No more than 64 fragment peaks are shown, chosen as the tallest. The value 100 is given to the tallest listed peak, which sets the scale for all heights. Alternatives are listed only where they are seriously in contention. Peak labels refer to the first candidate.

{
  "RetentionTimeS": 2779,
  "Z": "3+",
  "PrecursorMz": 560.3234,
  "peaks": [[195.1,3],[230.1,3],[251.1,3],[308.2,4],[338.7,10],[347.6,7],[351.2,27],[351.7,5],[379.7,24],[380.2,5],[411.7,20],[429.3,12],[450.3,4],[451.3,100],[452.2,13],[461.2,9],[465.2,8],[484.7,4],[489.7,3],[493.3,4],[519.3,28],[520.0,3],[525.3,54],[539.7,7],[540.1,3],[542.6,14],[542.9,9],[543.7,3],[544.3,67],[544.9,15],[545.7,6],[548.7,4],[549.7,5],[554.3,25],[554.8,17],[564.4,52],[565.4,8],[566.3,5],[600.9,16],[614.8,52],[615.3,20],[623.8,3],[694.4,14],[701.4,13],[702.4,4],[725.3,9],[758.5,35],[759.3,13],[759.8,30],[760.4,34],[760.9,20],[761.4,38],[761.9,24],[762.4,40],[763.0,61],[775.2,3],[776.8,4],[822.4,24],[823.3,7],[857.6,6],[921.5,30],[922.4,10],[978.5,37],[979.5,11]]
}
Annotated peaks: 351.2 y3++ | 379.7 y4++ | 411.7 b4++ | 429.3 y5++ | 451.3 y1+ | 452.2 y1+ isotope | 461.2 b5++ | 465.2 b1+ | 489.7 b6++ | 493.3 y6++ | 554.3 precursor-H2O+++ | 564.4 y2+ | 565.4 y2+ isotope | 614.8 b8++ | 694.4 b3+ | 701.4 y3+ | 702.4 y3+ isotope | 758.5 y4+ | 759.3 y4+ isotope | 822.4 b4+ | 823.3 b4+ isotope | 857.6 y5+ | 921.5 b5+ | 922.4 b5+ isotope | 978.5 b6+ | 979.5 b6+ isotope
Match: [TMTpro]-C[Carbamidomethyl]TQQVGHLK[TMTpro], 99%
PTMs: a TMTpro tag on the N-terminus, carbamidomethylation on C1 and a TMTpro tag on K9
Theoretical neutral mass: 1677.9482 Da
Mass error: +0.1 ppm
Cleavages seen: 7 of 8
Protein match: Chorismate mutase I (KY5_1980c, A0A291Q628)
Precursor neutral mass: 1677.948 Da
Residues whose order the peaks leave open: T2-Q3

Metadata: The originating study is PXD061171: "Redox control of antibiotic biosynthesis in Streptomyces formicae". Source species: Streptomyces formicae. Proteolysis was carried out with trypsin. Instrument used: Orbitrap Eclipse. Fragmentation used: CID. Fragment m/z values are accurate only to about 0.5.